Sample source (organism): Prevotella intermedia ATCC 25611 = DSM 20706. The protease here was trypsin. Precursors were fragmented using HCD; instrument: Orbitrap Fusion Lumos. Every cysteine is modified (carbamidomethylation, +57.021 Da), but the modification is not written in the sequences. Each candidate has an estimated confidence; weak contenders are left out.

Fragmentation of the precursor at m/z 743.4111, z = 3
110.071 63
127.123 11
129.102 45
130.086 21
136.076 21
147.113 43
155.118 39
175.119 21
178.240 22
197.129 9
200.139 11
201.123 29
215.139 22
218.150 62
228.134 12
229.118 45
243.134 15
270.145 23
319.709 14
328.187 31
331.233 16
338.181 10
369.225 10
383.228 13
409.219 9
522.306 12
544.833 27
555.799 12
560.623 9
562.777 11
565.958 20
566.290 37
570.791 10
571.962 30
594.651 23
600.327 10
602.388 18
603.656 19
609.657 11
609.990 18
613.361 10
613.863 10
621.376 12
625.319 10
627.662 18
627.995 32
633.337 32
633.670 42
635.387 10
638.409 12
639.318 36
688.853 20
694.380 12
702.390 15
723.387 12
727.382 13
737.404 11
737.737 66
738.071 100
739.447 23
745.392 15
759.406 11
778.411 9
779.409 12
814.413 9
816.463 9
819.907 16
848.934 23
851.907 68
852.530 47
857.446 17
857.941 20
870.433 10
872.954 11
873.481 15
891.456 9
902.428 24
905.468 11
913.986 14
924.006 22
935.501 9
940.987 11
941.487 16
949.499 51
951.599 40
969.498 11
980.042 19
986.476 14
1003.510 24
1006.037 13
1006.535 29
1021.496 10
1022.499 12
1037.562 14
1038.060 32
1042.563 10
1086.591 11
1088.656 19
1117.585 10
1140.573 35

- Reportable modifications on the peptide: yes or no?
  Yes, it has an acetaldehyde adduct on the N-terminus.

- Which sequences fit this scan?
    [Delta:H(2)C(2)]-KDITNLYEHHVLHSLAIAK (fairly high)

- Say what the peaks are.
  110.071 immonium H; 127.123 a1; 129.102 y1-18; 130.086 y1-17; 136.076 immonium Y; 147.113 y1; 155.118 b1; 197.129 internal IT-18; 200.139 y2-18; 201.123 y2-17; 215.139 internal IT; 218.150 y2; 228.134 internal NL; 229.118 internal DI; 270.145 b2; 331.233 y3; 338.181 internal LHS; 383.228 b3; 409.219 internal HSLA; 544.833 y10(2+); 570.791 b9(2+); 602.388 y6; 613.361 y11(2+); 613.863 y11(2+) 13C; 639.318 b10(2+); 688.853 b11(2+); 694.380 b6-17; 737.404 prec-18(3+); 737.737 prec-17(3+); 738.071 prec-17(3+) 13C; 739.447 y7; 745.392 b12(2+); 852.530 y8; 857.446 b14(2+); 857.941 b14(2+) 13C; 905.468 b15-17(2+); 913.986 b15(2+); 940.987 b16-17(2+); 941.487 b16-17(2+) 13C; 949.499 b16(2+); 951.599 y9; 980.042 y17(2+); 986.476 b8-17; 1003.510 b8; 1006.037 b17(2+); 1006.535 b17(2+) 13C; 1037.562 y18(2+); 1038.060 y18(2+) 13C; 1088.656 y10; 1140.573 b9

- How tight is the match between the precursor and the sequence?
  The calculated m/z is 743.4111, so the error is +0.1 ppm.